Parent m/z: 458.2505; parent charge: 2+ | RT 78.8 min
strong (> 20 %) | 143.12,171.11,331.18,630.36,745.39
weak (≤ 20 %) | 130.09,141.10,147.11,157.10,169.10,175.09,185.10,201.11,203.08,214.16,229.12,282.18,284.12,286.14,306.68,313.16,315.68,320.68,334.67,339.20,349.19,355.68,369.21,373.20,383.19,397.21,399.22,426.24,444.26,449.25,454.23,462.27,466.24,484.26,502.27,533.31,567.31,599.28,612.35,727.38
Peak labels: y1 147.11, y4 533.31, y5 630.36, y5++ 315.68, y6 745.39, y6++ 373.20, b2 171.11, b3 286.14, b4 383.19, y1-NH3 130.09, y5-H2O 612.35, y5-H2O++ 306.68, y6-H2O 727.38, a2 143.12, prec-H2O++ 449.25, internal-LD 229.12, internal-PSLW 484.26
Candidates, best first:
1) GLDPSLWK (prob. 90%)
Modified residues: none
Elemental formula: C43H66N10O12
Calculated mass: 914.4862 Da
Precursor error: +0.3 ppm
Intensity explained: 62%
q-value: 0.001
Order taken from the database: G1-L2, S5-W7

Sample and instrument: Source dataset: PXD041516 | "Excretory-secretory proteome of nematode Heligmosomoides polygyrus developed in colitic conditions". The sample under study is from Heligmosomoides polygyrus bakeri. The sample: material: excretory-secretory products; time: L4 stage (6 days post infection). For digestion, trypsin was used. Source instrument: LTQ Orbitrap Elite.